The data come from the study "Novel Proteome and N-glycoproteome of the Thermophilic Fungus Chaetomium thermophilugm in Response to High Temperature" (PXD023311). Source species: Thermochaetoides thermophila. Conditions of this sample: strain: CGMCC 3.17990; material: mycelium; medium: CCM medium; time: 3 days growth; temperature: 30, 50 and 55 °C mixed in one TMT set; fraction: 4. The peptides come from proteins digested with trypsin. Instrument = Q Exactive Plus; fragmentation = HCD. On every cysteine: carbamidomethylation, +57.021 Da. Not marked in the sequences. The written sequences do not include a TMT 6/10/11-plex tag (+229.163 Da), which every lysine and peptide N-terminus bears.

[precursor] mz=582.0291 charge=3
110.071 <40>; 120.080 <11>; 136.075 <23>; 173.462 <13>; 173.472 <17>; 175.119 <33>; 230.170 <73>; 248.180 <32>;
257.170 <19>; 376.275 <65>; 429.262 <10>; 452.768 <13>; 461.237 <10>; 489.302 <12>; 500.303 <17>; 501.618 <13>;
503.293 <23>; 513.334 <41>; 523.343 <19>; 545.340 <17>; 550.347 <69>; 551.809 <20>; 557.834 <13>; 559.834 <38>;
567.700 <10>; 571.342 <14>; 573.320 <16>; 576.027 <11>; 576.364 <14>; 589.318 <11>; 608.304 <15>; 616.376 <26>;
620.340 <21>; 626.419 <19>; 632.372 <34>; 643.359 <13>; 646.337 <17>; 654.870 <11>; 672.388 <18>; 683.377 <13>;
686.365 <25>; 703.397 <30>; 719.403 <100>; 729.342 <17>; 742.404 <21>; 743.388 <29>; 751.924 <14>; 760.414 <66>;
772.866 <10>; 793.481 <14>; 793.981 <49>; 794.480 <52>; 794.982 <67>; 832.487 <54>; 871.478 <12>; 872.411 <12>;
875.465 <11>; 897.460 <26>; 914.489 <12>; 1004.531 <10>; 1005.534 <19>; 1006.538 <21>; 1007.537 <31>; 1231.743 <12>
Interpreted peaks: y1 +K (376.275), y2 +H (513.334), y2++ (257.170), y3 +L (626.419), b4++ (452.768), b5++ +T (503.293), b6++ +L (559.834), b7 +L (1231.743), b7++ (616.376), p-H2O+++ (576.027), H immonium (110.071), cleaved tag (230.170), p-H2O+++ iso1 (576.364)
Matches: {"KGMETLLHK": "firm"}
Mods: only the fixed ones
Theoretical neutral mass: 1743.0685 Da
Precursor error: -1.8 ppm
Neutral mass: 1743.065 Da
Stretches of unproven order: K1-E4